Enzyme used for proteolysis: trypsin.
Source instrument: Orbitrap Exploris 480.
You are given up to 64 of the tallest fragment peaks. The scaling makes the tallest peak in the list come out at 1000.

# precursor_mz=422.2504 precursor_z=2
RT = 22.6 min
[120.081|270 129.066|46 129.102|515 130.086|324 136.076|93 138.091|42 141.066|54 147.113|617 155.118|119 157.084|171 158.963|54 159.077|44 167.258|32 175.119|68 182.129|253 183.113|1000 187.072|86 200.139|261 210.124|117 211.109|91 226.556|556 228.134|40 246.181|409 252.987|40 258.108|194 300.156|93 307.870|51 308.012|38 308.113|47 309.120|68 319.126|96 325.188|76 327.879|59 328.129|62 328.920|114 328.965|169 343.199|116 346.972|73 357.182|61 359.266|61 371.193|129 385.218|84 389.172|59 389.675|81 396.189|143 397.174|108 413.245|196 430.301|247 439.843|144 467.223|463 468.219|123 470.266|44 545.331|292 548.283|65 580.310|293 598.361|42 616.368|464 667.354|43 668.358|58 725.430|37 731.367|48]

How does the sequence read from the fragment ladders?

The precursor, m/z 422.2504 with charge state 2+, has neutral mass 842.486 Da.

y-ion series, C-terminus onward, starting at 19.018 (water plus a proton):
y1 147.113: +128.095 = K
y2 246.181: +99.068 = V
y3 359.266: +113.085 = L/I
y4 430.301: +71.035 = A
y5 545.331: +115.030 = D
y6 616.368: +71.037 = A
Final y -> MH+: 227.13 = tentatively A + R, or L/I + N, or Q + V, order unknown

Sequence with mass gaps: <227.13>ADALVK. Each L may be isoleucine.

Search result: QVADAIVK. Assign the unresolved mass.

QV weighs 227.127, for the gap of 227.13.
The whole peptide comes to 842.486 Da, against 842.486 measured.

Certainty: 0.99
Fragment assignments: y1-H2O+ at 129.102, y1-NH3+ at 130.086, y1+ at 147.113, int AD-CO at 159.077, int AD at 187.072, a2+ at 200.139, b2-H2O+ at 210.124, b2-NH3+ at 211.109, b2+ at 228.134, y2+ at 246.181, int ADA at 258.108, int DAI at 300.156, y3+ at 359.266, int ADAI at 371.193, b4-H2O+ at 396.189, b4-NH3+ at 397.174, parent-H2O++ at 413.245, y4+ at 430.301, b5-H2O+ at 467.223, y5+ at 545.331, b6-H2O+ at 580.310, y6-H2O+ at 598.361, y6+ at 616.368